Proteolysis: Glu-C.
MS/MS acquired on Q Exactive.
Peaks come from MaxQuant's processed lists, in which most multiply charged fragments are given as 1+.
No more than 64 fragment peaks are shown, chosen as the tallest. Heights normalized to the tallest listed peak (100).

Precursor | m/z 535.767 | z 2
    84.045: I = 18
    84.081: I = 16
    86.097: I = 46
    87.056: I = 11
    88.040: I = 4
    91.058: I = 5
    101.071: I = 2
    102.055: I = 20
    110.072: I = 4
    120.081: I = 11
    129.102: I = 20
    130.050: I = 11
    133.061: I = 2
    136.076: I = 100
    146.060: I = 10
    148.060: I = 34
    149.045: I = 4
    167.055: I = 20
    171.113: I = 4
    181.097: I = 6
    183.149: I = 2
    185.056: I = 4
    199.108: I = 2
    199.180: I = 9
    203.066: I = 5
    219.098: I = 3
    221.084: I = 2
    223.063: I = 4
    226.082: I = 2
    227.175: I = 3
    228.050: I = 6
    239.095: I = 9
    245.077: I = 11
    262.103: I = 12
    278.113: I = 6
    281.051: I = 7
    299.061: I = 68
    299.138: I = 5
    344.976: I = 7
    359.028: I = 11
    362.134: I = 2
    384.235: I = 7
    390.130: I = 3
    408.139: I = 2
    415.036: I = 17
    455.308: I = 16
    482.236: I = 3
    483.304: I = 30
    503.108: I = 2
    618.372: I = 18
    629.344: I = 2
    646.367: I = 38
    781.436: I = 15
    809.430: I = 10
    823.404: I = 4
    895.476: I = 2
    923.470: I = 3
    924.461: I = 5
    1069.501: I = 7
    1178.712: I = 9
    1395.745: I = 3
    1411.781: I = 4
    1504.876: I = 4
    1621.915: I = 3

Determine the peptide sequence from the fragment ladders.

At charge 2+, a precursor m/z of 535.767 gives a neutral mass of 1069.519 Da.

b series (read from the N-terminus; start 1.007, a proton):
b(n) 384.235: +383.228 = a stretch of undetermined residues
b(n) 483.304: +99.069 = V
b(n) 646.367: +163.063 = Y
b(n) 809.430: +163.063 = Y
b(n) 923.470: +114.040 = N
Final b -> MH+ less water: 129.05 = E

That gives [383.228]VYYNE; these steps do not settle the rest.

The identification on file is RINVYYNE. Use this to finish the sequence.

383.228: RIN, 383.228 by calculation
Whole peptide: calculated 1069.519 Da, measured 1069.519.

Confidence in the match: 0.99
Fragment assignments: 148.060 [y1+] | 262.103 [y2+] | 384.235 [b3+] | 483.304 [b4+] | 646.367 [b5+] | 809.430 [b6+] | 923.470 [b7+] | 130.050 [y1-H2O+] | 245.077 [y2-NH3+] | 408.139 [y3-NH3+] | 629.344 [b5-NH3+] | 455.308 [a4+] | 618.372 [a5+] | 781.436 [a6+] | 895.476 [a7+] | 278.113 [int(YN)] | 84.045 [imm E-H2O] | 86.097 [imm L/I] | 87.056 [imm N] | 102.055 [imm E] | 136.076 [imm Y]